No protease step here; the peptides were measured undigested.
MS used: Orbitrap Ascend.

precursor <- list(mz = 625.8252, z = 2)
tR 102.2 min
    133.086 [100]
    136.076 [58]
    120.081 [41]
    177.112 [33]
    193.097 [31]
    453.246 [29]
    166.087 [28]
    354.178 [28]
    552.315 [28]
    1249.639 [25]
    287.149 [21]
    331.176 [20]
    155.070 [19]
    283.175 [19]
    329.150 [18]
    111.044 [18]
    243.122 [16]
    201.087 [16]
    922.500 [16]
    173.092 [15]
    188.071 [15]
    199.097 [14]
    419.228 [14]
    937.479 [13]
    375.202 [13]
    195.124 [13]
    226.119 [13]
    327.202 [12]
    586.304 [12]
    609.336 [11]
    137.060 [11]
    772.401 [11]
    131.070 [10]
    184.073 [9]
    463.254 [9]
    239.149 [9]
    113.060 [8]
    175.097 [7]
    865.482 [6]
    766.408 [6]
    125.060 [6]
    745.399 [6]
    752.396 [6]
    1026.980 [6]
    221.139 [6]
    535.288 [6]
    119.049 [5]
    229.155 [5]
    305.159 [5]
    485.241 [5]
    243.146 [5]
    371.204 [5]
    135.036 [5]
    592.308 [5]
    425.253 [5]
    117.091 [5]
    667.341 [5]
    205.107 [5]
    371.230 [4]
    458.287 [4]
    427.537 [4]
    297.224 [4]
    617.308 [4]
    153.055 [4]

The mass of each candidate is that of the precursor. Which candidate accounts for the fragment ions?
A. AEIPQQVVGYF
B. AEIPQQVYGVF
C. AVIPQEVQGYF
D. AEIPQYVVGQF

A; AEIPQQVVGYF.

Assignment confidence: 0.99
Fragment ions: 120.081 is imm F | 136.076 is imm Y | 166.087 is y1 | 173.092 is a2 | 201.087 is b2 | 327.202 is internal QVV | 329.150 is y2 | 354.178 is internal PQQ | 419.228 is internal VVGY | 453.246 is internal PQQV | 485.241 is y4 | 552.315 is internal PQQVV | 609.336 is internal PQQVVG | 617.308 is precursor-NH3(2+) | 667.341 is b6 | 766.408 is b7 | 865.482 is b8 | 922.500 is b9 | 937.479 is y8